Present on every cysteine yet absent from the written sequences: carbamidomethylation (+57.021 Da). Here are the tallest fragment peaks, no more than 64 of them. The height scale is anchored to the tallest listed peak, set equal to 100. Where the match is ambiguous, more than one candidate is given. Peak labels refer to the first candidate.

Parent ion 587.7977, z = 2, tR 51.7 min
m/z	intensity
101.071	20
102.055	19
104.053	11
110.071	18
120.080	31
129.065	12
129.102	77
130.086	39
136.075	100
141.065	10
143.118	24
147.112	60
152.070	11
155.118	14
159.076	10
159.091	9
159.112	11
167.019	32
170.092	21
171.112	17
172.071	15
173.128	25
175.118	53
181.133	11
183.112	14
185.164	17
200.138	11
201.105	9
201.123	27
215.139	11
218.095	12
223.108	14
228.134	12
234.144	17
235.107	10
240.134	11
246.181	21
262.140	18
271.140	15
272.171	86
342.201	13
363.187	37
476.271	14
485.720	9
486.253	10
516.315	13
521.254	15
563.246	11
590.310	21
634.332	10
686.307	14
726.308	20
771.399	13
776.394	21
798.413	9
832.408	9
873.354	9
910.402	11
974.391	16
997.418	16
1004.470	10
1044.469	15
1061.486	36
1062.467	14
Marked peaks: 147.112 is y1+ +K; 363.187 is y3+ +SE; 476.271 is y4+ +I; 590.310 is y5+ +N; 776.394 is y6+ +W; 1004.470 is y8+ +NN; 1061.486 is y9+ +G; 171.112 is b2+ +LG; 129.102 is y1-H2O+; 130.086 is y1-NH3+; 1044.469 is y9-NH3+; 143.118 is a2+; 102.055 is E immonium; 159.091 is W immonium
Top hit: LGNNWNISEK
Chance of being right: 99%
Modifications: none | Elemental formula: C51H79N15O17 | Explained intensity: 30% | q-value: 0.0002 | Neutral mass: 1173.581 Da

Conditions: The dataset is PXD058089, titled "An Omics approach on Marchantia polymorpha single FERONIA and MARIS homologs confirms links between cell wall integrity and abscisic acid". The sample comes from Marchantia polymorpha. Sample details: run type: fraction series; material: thallus with rhizoids; pooled conditions: Tak-1, Tak-2, Mpfer-1, Mpmri-1; extract: strong cation exchange fractionation; fraction: SCX fraction 7. The peptides result from digestion with trypsin. The spectra come from Q Exactive Plus, and fragmentation was by HCD.